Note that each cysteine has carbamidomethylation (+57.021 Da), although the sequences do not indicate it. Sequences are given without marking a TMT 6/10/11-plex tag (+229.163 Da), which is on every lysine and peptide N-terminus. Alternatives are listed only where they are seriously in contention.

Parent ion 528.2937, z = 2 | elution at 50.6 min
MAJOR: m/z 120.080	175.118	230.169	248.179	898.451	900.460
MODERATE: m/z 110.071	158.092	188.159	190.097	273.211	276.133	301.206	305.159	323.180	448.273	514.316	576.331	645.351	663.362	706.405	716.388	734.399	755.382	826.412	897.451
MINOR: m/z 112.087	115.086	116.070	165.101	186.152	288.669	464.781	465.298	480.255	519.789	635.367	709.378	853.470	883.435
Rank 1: AFQSAFR
Estimated confidence: 0.99
Alternative assignments: none in contention
Modified residues: only the fixed ones | Calculated mass: 1054.5763 Da | Mass error: -3.2 ppm | Share of listed intensity explained: 64% | Bond coverage: 6 of 6 | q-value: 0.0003 | Protein match: Condensin complex subunit 1 (Ncapd2, Q8K2Z4) | Residues: 43-49 | Taxon: Mus musculus | Neutral mass: 1054.573 Da | Residues whose order the peaks leave open: none
Annotation:
175.12	y1
480.26	y4
755.38	y6
301.21	b1
448.27	b2
576.33	b3
663.36	b4
734.40	b5
158.09	y1-NH3
305.16	y2-NH3
645.35	b4-H2O
716.39	b5-H2O
273.21	a1
635.37	a4
706.41	a5
276.13	internal FQ
112.09	R-NH3 immonium
120.08	F immonium
230.17	intact tag

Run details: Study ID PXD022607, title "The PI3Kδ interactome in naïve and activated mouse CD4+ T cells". The sample was prepared from Mus musculus. Sample details: material: CD4+ T cell blasts; extract: streptavidin affinity purification; mixed: p110δ-AviTag vs control pull-down, unstimulated vs TCR-stimulated. Proteins were subjected to digestion with trypsin. Mass spectrometer Q Exactive Plus, fragmentation HCD.